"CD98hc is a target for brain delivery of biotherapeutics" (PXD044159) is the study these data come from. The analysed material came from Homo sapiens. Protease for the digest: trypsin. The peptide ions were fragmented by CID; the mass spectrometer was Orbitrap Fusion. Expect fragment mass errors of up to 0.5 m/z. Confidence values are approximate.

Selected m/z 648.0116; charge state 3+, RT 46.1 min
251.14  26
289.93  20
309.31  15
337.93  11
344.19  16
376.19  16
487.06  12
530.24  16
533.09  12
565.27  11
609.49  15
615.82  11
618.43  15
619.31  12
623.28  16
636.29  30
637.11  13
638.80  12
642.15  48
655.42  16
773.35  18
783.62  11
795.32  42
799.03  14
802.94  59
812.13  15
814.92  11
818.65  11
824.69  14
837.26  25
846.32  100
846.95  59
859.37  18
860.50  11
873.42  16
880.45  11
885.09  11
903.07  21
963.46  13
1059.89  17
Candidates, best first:
* HLSPYATLTVGDSSHK(+229.16), 0.99
Molecular formula: C83[13C]4H137N22[15N]O27
Precursor error: -1.5 ppm
Intensity explained: 39%
Backbone bonds with an ion: 7 of 15
Protein match: Extended synaptotagmin-1 (ESYT1, Q9BSJ8)
Protein positions: 818-833
Fragment assignments:
y1 +K(+229.16)	376.19
y4++ +SSH	344.19
y6 +GD	859.37
y8++ +TV	530.24
y13++	802.94
y14++ +S	846.32
y15++ +L	903.07
b2 +HL	251.14
precursor-H2O+++	642.15
y6 iso1	860.50